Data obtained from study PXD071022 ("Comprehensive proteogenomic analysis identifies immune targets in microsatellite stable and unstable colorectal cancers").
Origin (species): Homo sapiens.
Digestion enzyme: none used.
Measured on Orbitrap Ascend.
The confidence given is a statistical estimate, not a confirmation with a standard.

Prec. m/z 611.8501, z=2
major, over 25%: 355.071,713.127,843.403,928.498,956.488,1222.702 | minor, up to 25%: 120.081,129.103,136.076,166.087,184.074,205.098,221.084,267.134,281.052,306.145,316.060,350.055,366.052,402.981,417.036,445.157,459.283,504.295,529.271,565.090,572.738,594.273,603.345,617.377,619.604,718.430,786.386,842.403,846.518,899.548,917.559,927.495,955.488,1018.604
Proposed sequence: RYAILTKATW
Confidence in the match: 99%
Molecular formula: C58H91N15O14 | Monoisotopic mass: 1221.6870 Da | Precursor mass error: -1.1 ppm | Bonds covered: 6 of 9 | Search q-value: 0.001 | Residues the ladder does not order: R1-I4
Identified fragments: [(136.076, "imm. Y"), (205.098, "y1"), (306.145, "y2"), (459.283, "b8(2+)"), (504.295, "b4"), (603.345, "p-17(2+)"), (617.377, "b5"), (718.430, "b6"), (846.518, "b7"), (899.548, "b8-18"), (917.559, "b8"), (1018.604, "b9"), (1222.702, "p")]